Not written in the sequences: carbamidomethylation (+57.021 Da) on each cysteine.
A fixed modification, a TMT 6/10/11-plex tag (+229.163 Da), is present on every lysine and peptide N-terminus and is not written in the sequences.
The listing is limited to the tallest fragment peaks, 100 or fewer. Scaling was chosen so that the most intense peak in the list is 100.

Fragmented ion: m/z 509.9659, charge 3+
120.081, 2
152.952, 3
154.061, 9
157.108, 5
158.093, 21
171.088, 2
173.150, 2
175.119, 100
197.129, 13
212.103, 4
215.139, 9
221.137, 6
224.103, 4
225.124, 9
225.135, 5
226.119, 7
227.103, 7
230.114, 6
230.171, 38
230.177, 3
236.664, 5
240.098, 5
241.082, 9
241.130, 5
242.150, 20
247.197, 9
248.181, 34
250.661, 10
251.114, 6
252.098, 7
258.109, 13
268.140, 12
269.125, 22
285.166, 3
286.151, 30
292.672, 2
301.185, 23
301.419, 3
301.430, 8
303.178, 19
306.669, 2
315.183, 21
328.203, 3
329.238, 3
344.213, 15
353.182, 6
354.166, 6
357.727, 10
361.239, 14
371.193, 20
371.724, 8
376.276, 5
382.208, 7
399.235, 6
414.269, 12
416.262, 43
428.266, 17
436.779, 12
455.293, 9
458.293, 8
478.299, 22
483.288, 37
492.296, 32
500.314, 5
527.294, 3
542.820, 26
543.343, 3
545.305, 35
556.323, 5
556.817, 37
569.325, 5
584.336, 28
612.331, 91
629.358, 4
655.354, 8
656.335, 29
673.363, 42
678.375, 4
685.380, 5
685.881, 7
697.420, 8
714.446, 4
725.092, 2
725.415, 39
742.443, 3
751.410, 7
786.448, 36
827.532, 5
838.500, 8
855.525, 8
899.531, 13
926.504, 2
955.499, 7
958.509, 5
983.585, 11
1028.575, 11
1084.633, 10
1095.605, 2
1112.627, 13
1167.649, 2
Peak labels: y1 +R (175.119), y2 +Q (303.178), y3 +I (416.262), y4 +E (545.305), y5 +Q (673.363), y6 +L (786.448), y7 +I (899.531), y8 +E (1028.575), b1 +N (344.213), b2 +R (500.314), b2 2+ (250.661), b3 +E (629.358), b3 2+ (315.183), b4 +I (742.443), b4 2+ (371.724), b5 +L (855.525), b5 2+ (428.266), b6 +Q (983.585), b6 2+ (492.296), b7 +E (1112.627), b7 2+ (556.817), y1-H2O (157.108), y1-NH3 (158.093), y2-H2O (285.166), y2-NH3 (286.151), y3-NH3 (399.235), y4-H2O (527.294), y5-H2O (655.354), y5-NH3 (656.335), y9-NH3 (1167.649), b2-NH3 (483.288), b2-NH3 2+ (242.150), b3-NH3 (612.331), b3-NH3 2+ (306.669), b4-NH3 (725.415), b5-NH3 (838.500), b7-NH3 (1095.605), a4 (714.446), a5 (827.532), a7 (1084.633), internal-QE-CO (230.114), internal-QE-H2O (240.098), internal-QE (258.109), internal-LQE-H2O (353.182), internal-LQE (371.193), cleaved tag (230.171)
Sequences that fit:
- NREILQEIQR [99%]
Formula: C62[13C]4H115N20[15N]O20 | Monoisotopic mass: 1526.8732 Da | Error: +1.8 ppm | Backbone bonds with an ion: 9 of 9 | Observed mass: 1526.876 Da

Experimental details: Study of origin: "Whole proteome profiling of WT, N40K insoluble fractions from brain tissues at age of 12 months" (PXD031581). Source organism: Mus musculus. Conditions of this sample: run type: fraction series; material: hippocampus; time: 12 months of age; extract: RIPA-insoluble fraction (8 M urea, 2% SDS); tmt mix: wild type and N40K transgenic; fraction: 36. Peptides were produced with trypsin as the protease. Fragmentation: HCD; instrument: Q Exactive HF.